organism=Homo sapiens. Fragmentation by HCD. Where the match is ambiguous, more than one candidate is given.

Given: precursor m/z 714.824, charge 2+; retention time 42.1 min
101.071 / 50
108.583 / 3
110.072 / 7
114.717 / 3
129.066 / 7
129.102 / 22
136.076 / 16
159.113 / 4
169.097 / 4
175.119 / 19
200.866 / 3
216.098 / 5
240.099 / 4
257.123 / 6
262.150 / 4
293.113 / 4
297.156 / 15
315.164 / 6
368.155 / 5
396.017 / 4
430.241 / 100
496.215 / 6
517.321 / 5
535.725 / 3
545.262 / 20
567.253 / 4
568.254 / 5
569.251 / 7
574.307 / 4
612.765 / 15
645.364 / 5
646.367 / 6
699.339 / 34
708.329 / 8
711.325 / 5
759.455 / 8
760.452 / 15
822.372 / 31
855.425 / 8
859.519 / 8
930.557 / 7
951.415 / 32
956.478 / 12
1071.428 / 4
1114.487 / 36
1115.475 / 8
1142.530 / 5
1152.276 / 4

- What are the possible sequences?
  1) VSQYENYDPASR, confident

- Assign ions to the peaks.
  y4 (430.241), imm. Q (101.071), y9 (1114.487), y8 (951.415), y7 (822.372), y5 (545.262), y1 (175.119), imm. Y (136.076), y10-H2O++ (612.765), b3-H2O (297.156), y6 (708.329), b3 (315.164), SQ internal (216.098), y2 (262.150), b2-H2O (169.097), a2 (159.113), YE internal (293.113)

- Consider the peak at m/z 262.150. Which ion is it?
  Assignment for m/z 262.150: y2, i.e. the last 2 residues (SR), charge 1+.

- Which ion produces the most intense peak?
  That's y4 at m/z 430.241, in other words the last 4 residues (PASR), charge 1+.

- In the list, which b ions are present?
  b3.

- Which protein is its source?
  Lysyl oxidase homolog 1 (LOXL1, Q08397), residues 185 to 196.